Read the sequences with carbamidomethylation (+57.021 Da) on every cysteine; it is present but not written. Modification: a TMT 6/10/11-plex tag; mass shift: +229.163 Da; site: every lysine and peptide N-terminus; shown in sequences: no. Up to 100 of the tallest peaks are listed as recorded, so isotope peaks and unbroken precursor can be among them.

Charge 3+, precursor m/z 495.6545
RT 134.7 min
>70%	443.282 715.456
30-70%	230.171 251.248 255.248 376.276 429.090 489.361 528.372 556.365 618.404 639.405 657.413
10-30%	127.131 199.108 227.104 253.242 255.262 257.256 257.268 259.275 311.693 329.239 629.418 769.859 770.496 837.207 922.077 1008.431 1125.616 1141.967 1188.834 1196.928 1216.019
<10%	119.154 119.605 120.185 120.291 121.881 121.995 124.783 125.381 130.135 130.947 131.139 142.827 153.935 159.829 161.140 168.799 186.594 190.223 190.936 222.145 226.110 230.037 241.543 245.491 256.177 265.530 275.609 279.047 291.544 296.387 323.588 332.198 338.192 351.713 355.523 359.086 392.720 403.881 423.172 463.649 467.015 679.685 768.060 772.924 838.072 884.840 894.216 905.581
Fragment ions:
376.276	y1 +K
489.361	y2 +I
618.404	y3 +E
715.456	y4 +P
329.239	b1 +V
443.282	b2 +N
556.365	b3 +L
657.413	b4 +T
770.496	b5 +I
639.405	b4-H2O
528.372	a3
629.418	a4
199.108	internal PE-CO
227.104	internal PE
230.171	intact tag
127.131	reporter ion
130.135	reporter ion
131.139	reporter ion
Call: VNLTIPEIK (very strong, 99%)
Modifications: only the fixed ones
Theoretical neutral mass: 1483.9380 Da
Intensity explained: 52%
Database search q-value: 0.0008
Taxon: Cyprinodon variegatus
Precursor neutral mass: 1483.942 Da
Residues whose order the peaks leave open: none

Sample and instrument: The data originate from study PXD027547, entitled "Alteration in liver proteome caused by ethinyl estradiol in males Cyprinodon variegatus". Material from Cyprinodon variegatus was analysed. Sample conditions: run type: fraction series; material: liver; sex: male; TMT mix: 5 ethinyl estradiol 100 ng/L pools and 5 solvent control (DMSO) pools; time: 7 days exposure. Digestion enzyme: trypsin. The spectra were recorded on LTQ Orbitrap Elite.